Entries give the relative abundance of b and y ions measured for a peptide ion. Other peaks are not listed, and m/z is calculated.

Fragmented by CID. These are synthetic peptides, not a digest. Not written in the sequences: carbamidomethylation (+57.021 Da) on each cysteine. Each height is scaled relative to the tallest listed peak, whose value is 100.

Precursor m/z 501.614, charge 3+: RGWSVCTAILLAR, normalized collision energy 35
175.119	6	y1
214.130	1	b2
236.666	2	y4(2+)
244.124	4	b4(2+)
246.156	33	y2
293.208	12	y5(2+)
293.658	12	b5(2+)
359.240	54	y3
373.674	7	b6(2+)
379.250	8	y7(2+)
400.209	2	b3
424.198	16	b7(2+)
459.266	53	y8(2+)
459.716	53	b8(2+)
472.324	53	y4
487.241	28	b4
516.258	44	b9(2+)
572.800	100	b10(2+)
585.408	44	y5
586.310	28	b5
629.342	70	b11(2+)
645.355	10	y11(2+)
656.445	7	y6
664.861	24	b12(2+)
673.866	4	y12(2+)
746.340	4	b6
757.493	9	y7
847.388	2	b7
917.524	5	y8
918.425	15	b8
1016.592	1	y9
1031.509	3	b9
1103.624	1	y10
1144.593	1	b10

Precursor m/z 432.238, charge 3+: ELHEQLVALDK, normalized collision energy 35
147.113	2	y1
188.116	1	y3(2+)
223.634	5	y4(2+)
243.134	1	b2
255.121	1	b4(2+)
262.140	7	y2
273.168	14	y5(2+)
319.151	3	b5(2+)
329.710	3	y6(2+)
375.224	19	y3
375.693	19	b6(2+)
380.193	1	b3
393.740	3	y7(2+)
425.227	1	b7(2+)
446.261	100	y4
458.261	2	y8(2+)
509.235	1	b4
517.287	2	b9(2+)
526.790	2	y9(2+)
545.329	36	y5
574.801	2	b10(2+)
583.332	1	y10(2+)
637.294	3	b5
658.413	2	y6
750.378	5	b6
786.472	1	y7
849.446	1	b7
915.515	1	y8
920.484	1	b8

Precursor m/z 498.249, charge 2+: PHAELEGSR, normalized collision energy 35
175.119	8	y1
218.103	1	b4(2+)
235.119	65	b2
262.151	2	y2
281.153	1	y5(2+)
306.156	11	b3
319.172	12	y3
339.166	1	b6(2+)
367.677	4	b7(2+)
381.193	1	y7(2+)
411.193	2	b8(2+)
435.199	15	b4
448.215	13	y4
449.723	100	y8(2+)
548.283	8	b5
561.299	15	y5
677.325	10	b6
690.342	27	y6
734.347	1	b7
761.379	100	y7
821.379	4	b8
898.438	5	y8

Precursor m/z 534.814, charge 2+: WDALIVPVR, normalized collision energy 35
175.119	1	y1
235.658	1	y4(2+)
274.187	2	y2
292.200	1	y5(2+)
302.114	19	b2
348.742	1	y6(2+)
371.240	32	y3
373.151	30	b3
384.261	1	y7(2+)
470.309	94	y4
486.235	49	b4
583.393	100	y5
599.319	44	b5
696.477	26	y6
698.387	15	b6
767.514	33	y7
795.440	1	b7
882.541	3	y8
894.508	1	b8

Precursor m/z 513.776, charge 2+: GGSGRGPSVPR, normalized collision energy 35
175.119	21	y1
202.082	3	b3
259.104	4	b4
272.172	50	y2
278.166	2	y5(2+)
285.143	1	b7(2+)
328.659	1	b8(2+)
371.240	9	y3
378.193	1	b9(2+)
384.727	6	y7(2+)
413.238	8	y8(2+)
415.205	34	b5
426.720	5	b10(2+)
456.754	8	y9(2+)
458.272	4	y4
472.226	10	b6
485.265	7	y10(2+)
555.325	35	y5
569.279	1	b7
612.346	100	y6
656.311	8	b8
755.379	87	b9
768.448	1	y7
825.469	2	y8
852.432	14	b10

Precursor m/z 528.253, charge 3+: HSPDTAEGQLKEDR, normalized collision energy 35
175.119	5	y1
219.093	1	b4(2+)
225.098	12	b2
274.145	1	y4(2+)
290.146	12	y2
305.135	1	b6(2+)
322.151	1	b3
330.687	2	y5(2+)
369.656	1	b7(2+)
394.717	1	y6(2+)
398.167	1	b8(2+)
423.227	24	y7(2+)
437.178	2	b4
462.196	1	b9(2+)
487.749	1	y8(2+)
518.738	18	b10(2+)
538.226	1	b5
547.283	5	y4
573.791	15	y10(2+)
609.263	1	b6
631.305	3	y11(2+)
647.307	11	b12(2+)
660.367	4	y5
679.831	100	y12(2+)
704.821	11	b13(2+)
723.347	38	y13(2+)
738.305	4	b7
788.426	1	y6
795.327	1	b8
845.448	2	y7
923.385	2	b9
974.490	1	y8
1036.469	1	b10
1045.527	1	y9
1146.575	1	y10

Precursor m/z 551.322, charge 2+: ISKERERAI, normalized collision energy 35
201.123	1	b2
322.696	5	y5(2+)
329.218	1	b3
359.240	7	y3
372.206	1	b6(2+)
387.217	1	y6(2+)
450.257	13	b7(2+)
451.264	2	y7(2+)
458.261	3	b4
488.283	3	y4
494.780	100	y8(2+)
614.362	2	b5
644.384	4	y5
743.405	7	b6
773.426	1	y6
899.506	1	b7
988.553	1	y8

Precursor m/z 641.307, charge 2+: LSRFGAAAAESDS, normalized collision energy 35
201.123	2	b2
221.077	3	y2
308.109	8	y3
352.198	1	b7(2+)
357.224	7	b3
387.716	1	b8(2+)
423.235	4	b9(2+)
437.151	9	y4
487.756	12	b10(2+)
504.293	5	b4
508.189	17	y5
531.272	15	b11(2+)
541.249	2	y11(2+)
561.314	8	b5
584.765	2	y12(2+)
588.786	100	b12(2+)
632.352	33	b6
650.263	4	y7
703.389	29	b7
721.300	2	y8
774.426	57	b8
778.321	3	y9
845.463	48	b9
925.390	5	y10
974.505	48	b10
1061.537	10	b11
1081.491	3	y11
1168.523	1	y12
1176.564	1	b12

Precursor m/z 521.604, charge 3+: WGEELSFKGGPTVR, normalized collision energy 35
175.119	2	y1
188.121	1	y3(2+)
236.648	8	y4(2+)
244.108	5	b2
265.158	3	y5(2+)
274.187	1	y2
293.669	4	y6(2+)
357.716	13	y7(2+)
373.151	3	b3
375.235	5	y3
431.251	44	y8(2+)
472.288	22	y4
474.767	100	y9(2+)
489.240	2	b8(2+)
502.193	4	b4
517.751	1	b9(2+)
529.309	4	y5
531.309	51	y10(2+)
546.261	1	b10(2+)
586.331	60	y6
595.830	28	y11(2+)
615.277	2	b5
645.312	2	b12(2+)
660.351	39	y12(2+)
688.862	69	y13(2+)
694.846	1	b13(2+)
702.309	1	b6
714.426	2	y7
849.378	1	b7
861.494	1	y8
948.526	1	y9
977.473	1	b8
1061.610	1	y10
1091.516	1	b10
1190.653	1	y11

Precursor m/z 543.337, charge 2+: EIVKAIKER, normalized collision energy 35
175.119	37	y1
243.134	25	b2
271.171	5	b5(2+)
273.174	1	y4(2+)
304.162	14	y2
308.692	1	y5(2+)
327.713	2	b6(2+)
342.202	8	b3
372.740	37	y6(2+)
422.274	66	y7(2+)
432.257	27	y3
456.282	8	b8(2+)
470.297	17	b4
478.816	31	y8(2+)
541.334	1	b5
545.341	2	y4
616.378	100	y5
654.419	13	b6
744.473	55	y6
782.513	6	b7
843.541	26	y7
911.556	17	b8
956.625	1	y8